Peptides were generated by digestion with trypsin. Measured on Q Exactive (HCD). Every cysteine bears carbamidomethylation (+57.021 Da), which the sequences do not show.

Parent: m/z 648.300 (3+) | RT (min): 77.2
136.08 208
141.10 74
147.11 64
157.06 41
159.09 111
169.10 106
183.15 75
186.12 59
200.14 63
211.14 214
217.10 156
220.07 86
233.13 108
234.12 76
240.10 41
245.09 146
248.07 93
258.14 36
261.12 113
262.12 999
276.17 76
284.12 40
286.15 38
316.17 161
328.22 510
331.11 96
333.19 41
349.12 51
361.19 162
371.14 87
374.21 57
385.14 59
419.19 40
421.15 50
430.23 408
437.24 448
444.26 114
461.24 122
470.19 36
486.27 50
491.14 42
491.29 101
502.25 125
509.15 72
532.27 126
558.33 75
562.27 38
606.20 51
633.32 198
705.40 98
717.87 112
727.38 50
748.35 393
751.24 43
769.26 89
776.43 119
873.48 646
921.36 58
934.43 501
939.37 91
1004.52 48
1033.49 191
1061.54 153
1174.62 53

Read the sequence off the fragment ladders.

The 3+ precursor at m/z 648.300 corresponds to a neutral mass of 1941.878 Da.

y ladder from the C-terminus, baseline water + proton = 19.018:
y1 147.11: +128.09 = K
y 430.23: +283.12 = a mass that would fit P + W
y 558.33: +128.10 = K
y 705.40: +147.07 = F
y 776.43: +71.03 = A
y 873.48: +97.05 = P
y 1004.52: +131.04 = M
y 1061.54: +57.02 = G
y 1174.62: +113.08 = L/I
From: last y ion; to: whole peptide (MH+); difference: 768.27 = an unassigned stretch

b series, N-terminal residue first, counted from a proton (1.007):
b2 248.07: +247.06 = a mass that would fit C(+57.02) + S
b3 349.12: +101.05 = T
b4 509.15: +160.03 = C(+57.02)
b5 606.20: +97.05 = P
b6 769.26: +163.06 = Y
b8 939.37: +170.11 = a mass that would fit A + V, or G + L/I

These steps get as far as {247.06}TCPYLGMPAFK{283.12}K, leaving the gaps open. L = Leu or Ile.

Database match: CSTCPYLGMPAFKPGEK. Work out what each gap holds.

- C[+57.0215]S: calculated 247.063, observed 247.06
- PGE: calculated 283.117, observed 283.12
Whole peptide: calculated 1941.879 Da, measured 1941.878.

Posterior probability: 99%
Ion assignments:
- 136.08: imm(Y)
- 147.11: y1
- 220.07: a2
- 248.07: b2
- 258.14: y2-H2O
- 284.12: internal-PGE
- 316.17: internal-PAF
- 331.11: b3-H2O
- 349.12: b3
- 374.21: internal-PYL
- 421.15: internal-CPY
- 430.23: y4
- 437.24: y8(2+)
- 444.26: internal-PAFK
- 491.14: b4-H2O
- 509.15: b4
- 558.33: y5
- 562.27: internal-PYLGM
- 606.20: b5
- 705.40: y6
- 717.87: y13(2+)
- 769.26: b6
- 776.43: y7
- 873.48: y8
- 921.36: b8-H2O
- 939.37: b8
- 1004.52: y9
- 1061.54: y10
- 1174.62: y11
Probably co-isolated: FNVWDTAGQEK (2+, m/z 647.81): b2 262.12, b3 361.19, y4 461.24, y5 532.27, y6 633.32, y7 748.35, y8 934.43, y9 1033.49